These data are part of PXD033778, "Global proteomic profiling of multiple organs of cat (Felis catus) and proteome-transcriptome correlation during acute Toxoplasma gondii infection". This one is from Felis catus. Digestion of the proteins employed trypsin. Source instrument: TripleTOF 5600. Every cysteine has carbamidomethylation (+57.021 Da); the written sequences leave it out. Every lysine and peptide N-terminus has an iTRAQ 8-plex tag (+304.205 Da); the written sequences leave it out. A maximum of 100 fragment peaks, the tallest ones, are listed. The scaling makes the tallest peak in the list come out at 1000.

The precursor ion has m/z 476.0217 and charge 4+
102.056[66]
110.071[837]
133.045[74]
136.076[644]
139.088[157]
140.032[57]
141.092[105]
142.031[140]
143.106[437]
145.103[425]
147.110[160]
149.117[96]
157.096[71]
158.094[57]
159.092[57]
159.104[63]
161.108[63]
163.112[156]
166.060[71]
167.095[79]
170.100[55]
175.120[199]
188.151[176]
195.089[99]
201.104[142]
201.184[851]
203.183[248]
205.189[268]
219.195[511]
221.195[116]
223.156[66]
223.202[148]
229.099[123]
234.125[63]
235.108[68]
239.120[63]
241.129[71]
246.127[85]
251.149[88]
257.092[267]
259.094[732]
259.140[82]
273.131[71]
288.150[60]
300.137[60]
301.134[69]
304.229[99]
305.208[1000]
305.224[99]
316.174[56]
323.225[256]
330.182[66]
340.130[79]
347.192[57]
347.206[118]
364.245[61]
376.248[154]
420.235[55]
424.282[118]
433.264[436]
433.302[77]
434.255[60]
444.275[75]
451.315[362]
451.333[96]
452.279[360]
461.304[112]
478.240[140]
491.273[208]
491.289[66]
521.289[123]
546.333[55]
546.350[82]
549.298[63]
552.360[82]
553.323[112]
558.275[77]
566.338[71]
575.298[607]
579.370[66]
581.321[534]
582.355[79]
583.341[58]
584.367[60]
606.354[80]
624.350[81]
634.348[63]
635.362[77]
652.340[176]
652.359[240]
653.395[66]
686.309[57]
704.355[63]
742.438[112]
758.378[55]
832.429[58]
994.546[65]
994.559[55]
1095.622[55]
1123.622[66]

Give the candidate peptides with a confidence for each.
FEALKEPMATR
Reliability: 99%

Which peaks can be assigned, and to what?
175.120 [y1 +R] | 347.206 [y3 +AT] | 478.240 [y4 +M] | 575.298 [y5 +P] | 288.150 [y5²⁺] | 452.279 [b1 +F] | 581.321 [b2 +E] | 652.359 [b3 +A] | 158.094 [y1-NH3] | 259.140 [y2-NH3] | 330.182 [y3-NH3] | 558.275 [y5-NH3] | 634.348 [b3-H2O] | 424.282 [a1] | 553.323 [a2] | 102.056 [immonium E]

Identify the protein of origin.
Spectrin alpha, erythrocytic 1 (SPTA1, A0ABI7X200), residues 766 to 776.

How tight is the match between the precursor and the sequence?
A theoretical m/z of 476.0248 puts the error at -6.6 ppm.